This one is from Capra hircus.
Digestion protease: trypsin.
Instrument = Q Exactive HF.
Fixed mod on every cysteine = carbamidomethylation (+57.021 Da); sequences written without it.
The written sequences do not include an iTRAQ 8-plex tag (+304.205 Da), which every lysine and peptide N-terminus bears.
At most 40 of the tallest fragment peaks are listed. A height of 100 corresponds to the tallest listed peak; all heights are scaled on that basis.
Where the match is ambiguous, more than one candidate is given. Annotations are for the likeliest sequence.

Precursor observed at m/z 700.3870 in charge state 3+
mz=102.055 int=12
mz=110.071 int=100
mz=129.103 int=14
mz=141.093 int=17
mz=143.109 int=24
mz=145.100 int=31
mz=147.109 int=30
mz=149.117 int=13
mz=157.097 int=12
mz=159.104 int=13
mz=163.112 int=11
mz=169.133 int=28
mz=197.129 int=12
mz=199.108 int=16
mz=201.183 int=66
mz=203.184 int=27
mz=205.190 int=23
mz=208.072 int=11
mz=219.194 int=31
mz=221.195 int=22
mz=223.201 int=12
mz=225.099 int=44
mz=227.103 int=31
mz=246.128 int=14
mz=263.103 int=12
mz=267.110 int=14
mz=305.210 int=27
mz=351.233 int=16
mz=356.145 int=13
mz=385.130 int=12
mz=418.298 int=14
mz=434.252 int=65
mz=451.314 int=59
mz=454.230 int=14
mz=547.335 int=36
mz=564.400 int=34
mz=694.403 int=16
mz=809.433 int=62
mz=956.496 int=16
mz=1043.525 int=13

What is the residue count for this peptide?
Number of residues: 12.

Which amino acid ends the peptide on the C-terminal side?
Lysine [K].

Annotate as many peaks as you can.
imm E at 102.055 | imm H at 110.071 | int. PE-CO at 199.108 | int. PE at 227.103 | int. FD at 263.103 | tag ion at 305.210 | y3++ at 351.233 | int. PEE at 356.145 | b1 at 434.252 | y1 at 451.314 | b2 at 547.335 | y2 at 564.400 | b3 at 694.403 | b4 at 809.433 | b5 at 956.496 | b6 at 1043.525

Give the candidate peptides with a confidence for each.
EIFDFSPEEHLK
Match confidence: fairly confident
Also possible: none found

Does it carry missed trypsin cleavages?
Zero missed sites.

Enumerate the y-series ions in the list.
y1, y2 and y3.